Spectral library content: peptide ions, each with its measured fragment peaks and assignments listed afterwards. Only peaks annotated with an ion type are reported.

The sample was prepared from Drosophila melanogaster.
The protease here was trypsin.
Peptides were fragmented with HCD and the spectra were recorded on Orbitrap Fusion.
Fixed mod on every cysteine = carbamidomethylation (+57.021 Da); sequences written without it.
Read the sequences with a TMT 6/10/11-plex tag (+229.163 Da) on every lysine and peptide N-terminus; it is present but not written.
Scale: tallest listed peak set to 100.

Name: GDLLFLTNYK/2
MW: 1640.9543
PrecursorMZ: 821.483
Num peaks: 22
120.081 30 immonium F
136.076 8 immonium Y
230.170 100 cleaved tag
376.275 45 y_1+
402.218 92 b_2+
487.307 16 a_3+
515.303 64 b_3+
539.339 26 y_2+
600.392 17 a_4+
628.386 79 b_4+
653.381 20 y_3+
747.458 20 a_5+
754.429 38 y_4+
775.455 60 b_5+
867.512 24 y_5+
888.539 31 b_6+
971.576 7 b_7-H2O+
989.589 13 b_7+
1014.581 40 y_6+
1103.629 13 b_8+
1127.664 14 y_7+
1240.746 8 y_8+
Posterior probability: 0.99

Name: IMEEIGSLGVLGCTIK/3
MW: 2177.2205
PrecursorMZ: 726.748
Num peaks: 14
230.170 45 cleaved tag
270.181 16 internal LGV
376.275 75 y_1+
489.359 30 y_2+
590.408 58 y_3+
732.378 87 b_4+
750.440 25 y_4+
807.457 100 y_5+
845.461 31 b_5+
902.488 43 b_6+
920.544 32 y_6+
971.507 66 b_7-H2O+
989.518 53 b_7+
1159.622 60 b_9+
Posterior probability: 0.99

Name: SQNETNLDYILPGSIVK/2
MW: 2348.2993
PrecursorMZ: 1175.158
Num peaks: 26
136.076 16 immonium Y
230.170 73 cleaved tag
289.207 9 a_1+
317.202 12 b_1+
376.275 53 y_1+
445.261 14 b_2+
475.343 39 y_2+
559.305 17 b_3+
588.425 8 y_3+
660.352 9 a_4+
688.345 35 b_4+
789.393 14 b_5+
829.534 100 y_6+
903.436 22 b_6+
942.622 28 y_7+
1016.518 12 b_7+
1131.545 72 b_8+
1166.634 9 parent-NH3++
1218.767 9 y_9+
1266.607 11 a_9+
1277.581 9 b_9-NH3+
1294.606 31 b_9+
1379.698 12 a_10+
1390.666 13 b_10-NH3+
1407.695 25 b_10+
1520.766 20 b_11+
Posterior probability: 0.99

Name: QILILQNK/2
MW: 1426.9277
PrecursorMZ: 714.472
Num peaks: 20
227.175 5 internal IL
230.170 100 cleaved tag
330.233 19 a_1+
358.228 47 b_1+
376.275 34 y_1+
443.318 13 a_2+
471.312 34 b_2+
490.319 27 y_2+
556.402 6 a_3+
584.395 43 b_3+
601.351 6 y_3-NH3+
618.377 17 y_3+
697.481 31 b_4+
705.958 7 parent-NH3++
731.460 32 y_4+
810.565 11 b_5+
844.544 16 y_5+
938.621 6 b_6+
957.630 13 y_6+
1070.706 6 y_7+
Posterior probability: 0.99

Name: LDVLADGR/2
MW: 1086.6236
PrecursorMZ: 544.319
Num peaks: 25
112.087 6 immonium R-NH3
158.092 15 y_1-NH3+
175.119 16 y_1+
215.113 11 y_2-NH3+
230.169 23 cleaved tag
232.140 100 y_2+
300.155 4 internal LAD
315.259 7 a_1+
328.186 3 internal DVL
330.140 4 y_3-NH3+
343.253 8 b_1+
347.167 3 y_3+
399.223 3 internal DVLA
401.177 2 y_4-NH3+
418.204 3 y_4+
458.281 40 b_2+
529.355 4 a_3+
531.288 4 y_5+
557.349 28 b_3+
630.356 20 y_6+
642.440 3 a_4+
670.433 20 b_4+
741.470 8 b_5+
745.383 9 y_7+
856.497 26 b_6+
Posterior probability: 0.99

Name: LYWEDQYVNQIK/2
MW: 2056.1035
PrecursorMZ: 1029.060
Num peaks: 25
136.076 17 immonium Y
159.092 6 immonium W
230.170 100 cleaved tag
315.259 25 a_1+
343.254 52 b_1+
376.276 40 y_1+
478.323 9 a_2+
489.359 15 y_2+
506.317 34 b_2+
617.418 11 y_3+
664.404 7 a_3+
692.396 11 b_3+
731.461 20 y_4+
821.440 15 b_4+
830.531 10 y_5+
936.464 27 b_5+
993.596 6 y_6+
994.596 7 y_6+ M+1
1064.524 17 b_6+
1121.651 7 y_7+
1199.591 6 a_7+
1227.586 14 b_7+
1228.589 19 b_7+ M+1
1326.655 7 b_8+
1327.657 10 b_8+ M+1
Posterior probability: 0.99